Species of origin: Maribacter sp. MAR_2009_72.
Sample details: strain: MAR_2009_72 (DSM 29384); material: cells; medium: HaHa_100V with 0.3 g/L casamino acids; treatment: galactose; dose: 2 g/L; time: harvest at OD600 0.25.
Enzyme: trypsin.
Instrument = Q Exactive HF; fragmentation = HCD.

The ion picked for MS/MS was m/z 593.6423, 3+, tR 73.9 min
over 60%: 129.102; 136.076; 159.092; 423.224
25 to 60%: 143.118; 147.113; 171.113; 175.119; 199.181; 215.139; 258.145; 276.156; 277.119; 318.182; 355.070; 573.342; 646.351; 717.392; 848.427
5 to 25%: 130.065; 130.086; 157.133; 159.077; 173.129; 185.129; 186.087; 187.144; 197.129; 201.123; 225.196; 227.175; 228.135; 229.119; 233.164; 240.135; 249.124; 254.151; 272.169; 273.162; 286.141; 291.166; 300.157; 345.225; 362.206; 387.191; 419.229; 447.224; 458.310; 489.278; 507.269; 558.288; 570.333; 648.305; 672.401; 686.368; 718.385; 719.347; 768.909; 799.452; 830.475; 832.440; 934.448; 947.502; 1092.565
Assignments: y1 +R at 175.12, y3 +AV at 345.23, y4 +L at 458.31, y5 +D at 573.34, y6 +V at 672.40, y8 +AS at 830.48, y10 +FD at 1092.57, y13^2 +NTK at 718.39, y14^2 +T at 768.91, a2 at 215.14
Suggested sequence: EITNTKFDASVDLAVR
Confidence in the match: fairly confident
PTMs: none | Backbone bonds with an ion: 9 of 15 | Precursor neutral mass: 1777.905 Da | Order taken from the database: E1-I2, N4-K6, F7-D8, A9-S10, A14-V15